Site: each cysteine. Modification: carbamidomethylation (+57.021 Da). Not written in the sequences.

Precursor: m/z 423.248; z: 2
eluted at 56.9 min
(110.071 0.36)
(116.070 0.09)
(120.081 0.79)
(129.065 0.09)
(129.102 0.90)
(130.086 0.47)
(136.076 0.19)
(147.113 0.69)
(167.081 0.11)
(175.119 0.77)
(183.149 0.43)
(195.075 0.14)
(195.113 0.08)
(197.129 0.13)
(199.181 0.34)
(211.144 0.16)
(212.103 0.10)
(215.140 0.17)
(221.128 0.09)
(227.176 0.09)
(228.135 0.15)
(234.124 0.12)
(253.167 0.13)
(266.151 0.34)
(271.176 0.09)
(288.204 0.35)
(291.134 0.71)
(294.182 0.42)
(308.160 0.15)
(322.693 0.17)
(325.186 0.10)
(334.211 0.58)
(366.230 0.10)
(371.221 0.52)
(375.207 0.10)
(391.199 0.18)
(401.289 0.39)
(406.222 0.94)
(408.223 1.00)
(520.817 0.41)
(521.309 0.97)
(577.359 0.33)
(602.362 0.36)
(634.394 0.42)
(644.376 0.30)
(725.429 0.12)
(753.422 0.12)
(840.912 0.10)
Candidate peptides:
  NPIINFK | 0.99
Modified residues: none; Calculated mass: 844.4807 Da; Matched intensity: 41%; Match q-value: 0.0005; From protein: Carboxypeptidase (LOC101250880, A0A3Q7G0N6); Taxon: Solanum lycopersicum
Identified fragments:
mz,ion
147.113,y1
294.182,y2
408.223,y3
521.309,y4
634.394,y5
366.230,y6++
212.103,b2
325.186,b3
129.102,y1-H2O
130.086,y1-NH3
391.199,y3-NH3
195.075,b2-NH3
308.160,b3-NH3
375.207,int INF
120.081,F immonium

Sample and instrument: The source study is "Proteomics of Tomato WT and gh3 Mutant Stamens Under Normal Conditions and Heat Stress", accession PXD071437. The sample derives from Solanum lycopersicum. Sample details: strain: Micro-Tom; material: stamens from 10 mm floral buds. The peptides come from proteins digested with trypsin. Acquisition instrument: Q Exactive.